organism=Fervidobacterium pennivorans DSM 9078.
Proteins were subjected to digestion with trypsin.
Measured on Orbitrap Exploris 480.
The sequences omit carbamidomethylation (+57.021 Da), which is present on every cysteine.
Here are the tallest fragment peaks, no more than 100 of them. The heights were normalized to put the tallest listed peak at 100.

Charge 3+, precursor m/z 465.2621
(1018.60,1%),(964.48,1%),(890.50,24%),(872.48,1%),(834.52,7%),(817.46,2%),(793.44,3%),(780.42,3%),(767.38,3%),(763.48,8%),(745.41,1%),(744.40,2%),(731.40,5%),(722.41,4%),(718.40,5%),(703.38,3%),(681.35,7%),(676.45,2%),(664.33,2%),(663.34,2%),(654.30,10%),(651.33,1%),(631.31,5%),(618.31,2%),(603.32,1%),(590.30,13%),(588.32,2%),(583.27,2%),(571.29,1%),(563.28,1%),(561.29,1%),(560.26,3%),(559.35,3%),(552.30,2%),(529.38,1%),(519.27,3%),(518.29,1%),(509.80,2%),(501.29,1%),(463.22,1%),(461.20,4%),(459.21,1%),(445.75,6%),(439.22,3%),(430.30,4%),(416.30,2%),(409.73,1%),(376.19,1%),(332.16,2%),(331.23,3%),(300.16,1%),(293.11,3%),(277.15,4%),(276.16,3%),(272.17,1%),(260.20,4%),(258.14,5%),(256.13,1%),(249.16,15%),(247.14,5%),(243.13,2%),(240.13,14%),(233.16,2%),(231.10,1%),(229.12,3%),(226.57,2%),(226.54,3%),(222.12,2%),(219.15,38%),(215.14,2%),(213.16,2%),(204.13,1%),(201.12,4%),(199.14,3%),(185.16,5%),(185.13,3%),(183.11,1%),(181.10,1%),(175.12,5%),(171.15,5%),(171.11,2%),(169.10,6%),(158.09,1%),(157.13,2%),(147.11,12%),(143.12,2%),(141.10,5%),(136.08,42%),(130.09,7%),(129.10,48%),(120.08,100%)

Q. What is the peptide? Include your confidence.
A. FVEKPAYEVALK [very strong, 99%]

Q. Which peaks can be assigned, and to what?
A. 120.08 (Imm-F), 129.10 (y1-H2O), 136.08 (Imm-Y), 219.15 (a2), 890.50 (y8), 240.13 (EK-H2O internal), 147.11 (y1), 130.09 (y1-NH3), 445.75 (y8(2+)), 169.10 (PA internal), 247.14 (b2), 141.10 (PA-CO internal), 631.31 (PAYEVA internal), 258.14 (EK internal), 461.20 (PAYE internal), 260.20 (y2), 430.30 (y4), 722.41 (y6), 201.12 (VE-CO internal), 331.23 (y3), 793.44 (y7), 559.35 (y5), 229.12 (VE internal), 293.11 (YE internal), 185.13 (AL internal), 157.13 (AL-CO internal), 509.80 (y9(2+)), 332.16 (PAY internal), 171.11 (VA internal), 143.12 (VA-CO internal), 463.22 (AYEV internal), 376.19 (b3), 1018.60 (y9), 872.48 (y8-H2O), 501.29 (y9-NH3(2+)), 300.16 (EVA internal), 964.48 (b8)
Probable second peptide in the scan: FVELYEK, charge 2, m/z 464.24; its peaks: 276.16 (y2), 439.22 (y3), 552.30 (y4), 681.35 (y5), 780.42 (y6)